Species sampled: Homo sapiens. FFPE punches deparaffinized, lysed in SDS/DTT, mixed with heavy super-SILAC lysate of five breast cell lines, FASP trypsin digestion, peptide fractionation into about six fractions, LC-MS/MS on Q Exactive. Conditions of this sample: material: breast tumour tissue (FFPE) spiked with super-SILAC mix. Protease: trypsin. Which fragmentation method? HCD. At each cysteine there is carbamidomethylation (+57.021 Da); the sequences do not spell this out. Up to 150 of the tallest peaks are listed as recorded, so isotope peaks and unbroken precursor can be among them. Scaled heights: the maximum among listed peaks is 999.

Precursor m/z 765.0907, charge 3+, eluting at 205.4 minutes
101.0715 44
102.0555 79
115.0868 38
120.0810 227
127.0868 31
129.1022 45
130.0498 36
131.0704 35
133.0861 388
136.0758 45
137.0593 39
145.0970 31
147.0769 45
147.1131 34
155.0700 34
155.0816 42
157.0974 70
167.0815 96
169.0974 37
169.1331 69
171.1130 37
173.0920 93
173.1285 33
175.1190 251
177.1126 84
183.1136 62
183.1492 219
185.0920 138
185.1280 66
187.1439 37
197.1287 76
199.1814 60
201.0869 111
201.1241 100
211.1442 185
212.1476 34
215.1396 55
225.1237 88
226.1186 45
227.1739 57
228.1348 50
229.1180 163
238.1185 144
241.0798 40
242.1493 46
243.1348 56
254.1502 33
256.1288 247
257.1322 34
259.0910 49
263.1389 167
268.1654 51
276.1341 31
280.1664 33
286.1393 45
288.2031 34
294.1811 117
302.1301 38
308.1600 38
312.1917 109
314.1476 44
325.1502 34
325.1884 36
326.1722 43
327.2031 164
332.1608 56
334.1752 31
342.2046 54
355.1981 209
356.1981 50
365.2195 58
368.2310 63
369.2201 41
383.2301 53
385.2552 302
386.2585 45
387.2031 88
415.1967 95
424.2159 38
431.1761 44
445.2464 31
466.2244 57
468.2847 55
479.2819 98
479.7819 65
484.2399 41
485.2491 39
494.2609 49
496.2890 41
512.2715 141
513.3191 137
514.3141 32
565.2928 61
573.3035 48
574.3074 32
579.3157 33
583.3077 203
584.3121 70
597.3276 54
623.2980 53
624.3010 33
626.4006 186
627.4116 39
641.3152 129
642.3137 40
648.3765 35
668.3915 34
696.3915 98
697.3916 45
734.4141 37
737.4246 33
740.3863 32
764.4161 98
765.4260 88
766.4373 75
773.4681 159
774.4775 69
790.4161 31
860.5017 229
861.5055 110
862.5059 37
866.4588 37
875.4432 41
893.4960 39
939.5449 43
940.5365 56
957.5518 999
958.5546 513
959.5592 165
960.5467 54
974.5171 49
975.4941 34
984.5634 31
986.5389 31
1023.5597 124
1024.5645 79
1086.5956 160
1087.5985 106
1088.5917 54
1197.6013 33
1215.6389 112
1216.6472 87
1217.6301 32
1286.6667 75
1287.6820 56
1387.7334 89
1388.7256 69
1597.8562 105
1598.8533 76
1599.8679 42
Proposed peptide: LDIPSAVPLTAEEPSFLQPLR 0.99
PTMs: none
Calculated monoisotopic mass: 2292.2365 Da
Explained intensity: 56%
Bond coverage: 16 of 20
Protein match: Inactive rhomboid protein 1 (RHBDF1, Q96CC6)
Residues the ladder does not order: L1-D2, P4-A6, P8-L9
Ions assigned: 175.1190 y1 | 288.2031 y2 | 385.2552 y3 | 513.3191 y4 | 626.4006 y5 | 773.4681 y6 | 860.5017 y7 | 957.5518 y8 | 479.2819 y8 2+ | 1086.5956 y9 | 1215.6389 y10 | 1286.6667 y11 | 1387.7334 y12 | 1597.8562 y14 | 229.1180 b2 | 342.2046 b3 | 597.3276 b6 | 696.3915 b7 | 368.2310 y3-NH3 | 496.2890 y4-NH3 | 939.5449 y8-H2O | 940.5365 y8-NH3 | 790.4161 y14-H2O 2+ | 579.3157 b6-H2O | 201.1241 a2 | 238.1185 int PSA-H2O | 256.1288 int PSA | 268.1654 int AVP | 294.1811 int PLT-H2O | 312.1917 int PLT | 314.1476 int PSF-H2O | 326.1722 int DIP | 332.1608 int PSF | 355.1981 int PSAV | 383.2301 int PLTA | 431.1761 int TAEE | 445.2464 int PSFL | 512.2715 int PLTAE | 573.3035 int PSFLQ | 641.3152 int PLTAEE | 101.0715 immonium Q | 102.0555 immonium E | 120.0810 immonium F | 257.1322 int PSA M+1 | 356.1981 int PSAV M+1 | 386.2585 y3 M+1 | 479.7819 y8 2+ M+1 | 574.3074 int PSFLQ M+1 | 642.3137 int PLTAEE M+1 | 697.3916 b7 M+1 | 774.4775 y6 M+1 | 861.5055 y7 M+1 | 862.5059 y7 M+2 | 958.5546 y8 M+1 | 959.5592 y8 M+2 | 1087.5985 y9 M+1 | 1216.6472 y10 M+1 | 1388.7256 y12 M+1 | 1598.8533 y14 M+1 | 1599.8679 y14 M+2